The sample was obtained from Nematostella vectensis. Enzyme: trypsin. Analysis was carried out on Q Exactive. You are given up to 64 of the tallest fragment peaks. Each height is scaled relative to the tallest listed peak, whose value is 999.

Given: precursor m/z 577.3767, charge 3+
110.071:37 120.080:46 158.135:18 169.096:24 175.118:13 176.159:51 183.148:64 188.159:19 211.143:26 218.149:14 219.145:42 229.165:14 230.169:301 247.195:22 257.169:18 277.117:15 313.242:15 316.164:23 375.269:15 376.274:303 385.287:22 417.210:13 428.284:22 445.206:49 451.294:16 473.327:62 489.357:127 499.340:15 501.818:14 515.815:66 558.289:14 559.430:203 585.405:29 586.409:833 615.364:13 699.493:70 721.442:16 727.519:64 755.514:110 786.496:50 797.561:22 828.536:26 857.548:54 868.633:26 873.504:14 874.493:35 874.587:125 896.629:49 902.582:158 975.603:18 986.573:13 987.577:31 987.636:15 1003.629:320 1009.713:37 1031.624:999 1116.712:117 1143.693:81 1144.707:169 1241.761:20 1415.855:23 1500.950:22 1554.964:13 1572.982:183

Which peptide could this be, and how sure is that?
{"[+229.1629]-K[+229.1629]PAFEIPLK[+229.1629]": "99%"}

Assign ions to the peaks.
120.080: immonium F | 169.096: int. PA | 183.148: int. IP-CO | 211.143: int. IP | 230.169: tag ion | 277.117: int. FE | 316.164: int. PAF | 376.274: y1 | 445.206: int. PAFE | 489.357: y2 | 558.289: int. PAFEI | 559.430: a1 | 586.409: y3 | 699.493: y4 | 727.519: a3 | 755.514: b3 | 828.536: y5 | 874.587: a4 | 902.582: b4 | 975.603: y6 | 1003.629: a5 | 1031.624: b5 | 1116.712: a6 | 1143.693: y8 | 1144.707: b6 | 1241.761: b7

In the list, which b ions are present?
b3, b4, b5, b6 and b7.

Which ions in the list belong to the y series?
y1, y2, y3, y4, y5, y6 and y8.

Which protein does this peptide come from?
FACT complex subunit SSRP1 (NEMVEDRAFT_v1g110962, A7SAG6), residues 119 to 127.

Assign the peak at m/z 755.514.
That's b3 at m/z 755.514, in other words the first 3 residues (KPA), charge 1+.